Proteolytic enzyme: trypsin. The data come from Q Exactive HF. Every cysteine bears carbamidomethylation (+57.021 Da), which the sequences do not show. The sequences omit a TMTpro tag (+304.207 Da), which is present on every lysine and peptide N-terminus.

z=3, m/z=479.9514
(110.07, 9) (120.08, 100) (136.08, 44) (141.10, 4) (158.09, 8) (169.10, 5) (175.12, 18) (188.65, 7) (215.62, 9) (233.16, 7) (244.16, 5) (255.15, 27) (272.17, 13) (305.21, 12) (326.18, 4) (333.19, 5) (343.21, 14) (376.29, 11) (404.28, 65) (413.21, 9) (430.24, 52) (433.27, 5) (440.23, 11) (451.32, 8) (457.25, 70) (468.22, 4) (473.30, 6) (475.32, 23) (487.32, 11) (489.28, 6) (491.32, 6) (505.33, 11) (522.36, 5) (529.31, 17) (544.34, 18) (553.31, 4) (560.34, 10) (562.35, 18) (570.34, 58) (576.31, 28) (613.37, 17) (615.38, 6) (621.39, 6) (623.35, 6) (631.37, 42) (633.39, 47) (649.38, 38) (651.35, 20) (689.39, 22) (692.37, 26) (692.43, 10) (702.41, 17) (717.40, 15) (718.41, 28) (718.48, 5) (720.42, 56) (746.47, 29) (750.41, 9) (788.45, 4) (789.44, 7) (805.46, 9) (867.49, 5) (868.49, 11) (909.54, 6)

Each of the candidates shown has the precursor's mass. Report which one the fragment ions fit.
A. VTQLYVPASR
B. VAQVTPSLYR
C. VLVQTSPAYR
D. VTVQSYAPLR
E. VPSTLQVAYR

VTQLYVPASR, listed as A. b and y ions matched in the spectrum: 12 for A, 3 for B, 2 for C, 3 for D and 2 for E.

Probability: 99%
Peak annotations: 175.12 [y1]; 333.19 [y3]; 430.24 [y4]; 215.62 [y4(2+)]; 529.31 [y5]; 692.37 [y6]; 805.46 [y7]; 404.28 [b1]; 505.33 [b2]; 633.39 [b3]; 746.47 [b4]; 909.54 [b5]; 158.09 [y1-17]; 413.21 [y4-17]; 487.32 [b2-18]; 615.38 [b3-18]; 376.29 [a1]; 718.48 [a4]; 136.08 [imm(Y)]; 305.21 [tag ion]
Likely interfering peptide: VASSAFLNAPR, 3+, precursor 479.61. Ions: 272.17 [y2]; 343.21 [y3]; 457.25 [y4]; 475.32 [b2]; 562.35 [b3]; 570.34 [y5]; 649.38 [b4]; 717.40 [y6]; 720.42 [b5]; 788.45 [y7]; 867.49 [b6]